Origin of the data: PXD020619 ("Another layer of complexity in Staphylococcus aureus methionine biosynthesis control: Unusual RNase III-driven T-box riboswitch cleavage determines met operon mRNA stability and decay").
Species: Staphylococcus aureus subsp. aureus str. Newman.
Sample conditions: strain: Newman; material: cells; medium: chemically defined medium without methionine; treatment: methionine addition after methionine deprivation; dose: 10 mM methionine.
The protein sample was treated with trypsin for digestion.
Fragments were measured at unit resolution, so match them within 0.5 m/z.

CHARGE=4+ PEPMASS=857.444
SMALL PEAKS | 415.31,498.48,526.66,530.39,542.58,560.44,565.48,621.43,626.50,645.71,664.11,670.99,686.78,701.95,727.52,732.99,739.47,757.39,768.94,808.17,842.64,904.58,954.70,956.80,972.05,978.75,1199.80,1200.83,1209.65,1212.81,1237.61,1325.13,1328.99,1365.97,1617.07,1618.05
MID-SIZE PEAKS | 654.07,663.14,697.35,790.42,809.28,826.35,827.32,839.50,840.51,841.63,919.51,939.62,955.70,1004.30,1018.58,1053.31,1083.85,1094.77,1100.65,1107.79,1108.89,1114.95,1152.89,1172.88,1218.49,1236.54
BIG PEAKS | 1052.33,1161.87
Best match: RVIEQTINEKLPDDFQTAEFLLEHGQLDK
Estimated probability: 99%
Also possible: none found
Molecular formula: C152H240N40O50; Cleavages seen: 15 of 28; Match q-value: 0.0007; Protein match: Acetyl-coenzyme A carboxylase carboxyl transferase subunit beta (accD, A6QHN5); Taxon: Staphylococcus aureus; Observed mass: 3425.747 Da; Order not shown by the fragments: R1-E4, P12-D13, D14-E19, F20-L21, G25-Q26, L27-K29
Peak labels: 560.44 (y5), 697.35 (y6 +H), 826.35 (y7 +E), 939.62 (y8 +L), 1199.80 (y10 +FL), 701.95 (y18+++), 1108.89 (y19++ +L), 739.47 (y19+++), 1172.88 (y20++ +K), 498.48 (b4), 626.50 (b5 +Q), 727.52 (b6 +T), 840.51 (b7 +I), 954.70 (b8 +N), 663.14 (b11++ +EKL), 768.94 (b13++ +PD), 1114.95 (b19++), 1365.97 (b23++), 1018.58 (b26+++ +HGQ), 1052.33 (y18++ or y9), 841.63 (b7 isotope), 1200.83 (y10 isotope)